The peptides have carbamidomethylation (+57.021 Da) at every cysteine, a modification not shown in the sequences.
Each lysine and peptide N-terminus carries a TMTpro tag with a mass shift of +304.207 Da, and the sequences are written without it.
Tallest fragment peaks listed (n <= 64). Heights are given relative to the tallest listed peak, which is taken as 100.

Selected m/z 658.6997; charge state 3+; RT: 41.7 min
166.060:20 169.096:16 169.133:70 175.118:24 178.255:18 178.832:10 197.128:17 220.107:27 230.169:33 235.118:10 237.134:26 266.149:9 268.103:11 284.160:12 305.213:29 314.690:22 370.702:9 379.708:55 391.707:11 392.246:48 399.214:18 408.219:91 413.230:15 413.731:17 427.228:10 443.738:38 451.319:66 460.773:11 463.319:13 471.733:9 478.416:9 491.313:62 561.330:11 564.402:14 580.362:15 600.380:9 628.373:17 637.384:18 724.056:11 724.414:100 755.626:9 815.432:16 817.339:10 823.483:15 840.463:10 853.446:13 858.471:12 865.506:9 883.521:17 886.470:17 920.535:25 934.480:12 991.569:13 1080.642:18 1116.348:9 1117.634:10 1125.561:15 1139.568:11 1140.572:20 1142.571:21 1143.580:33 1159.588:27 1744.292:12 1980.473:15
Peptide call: no peptide assigned
Measured neutral mass: 1973.077 Da

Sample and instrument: Species of origin: Homo sapiens. The sample: strain: IMR-90; material: lung fibroblast culture supernatant (secretome); method: TMT multiplexed, Orbitrap Fusion Lumos; extract: tryptic peptides. Digest: trypsin.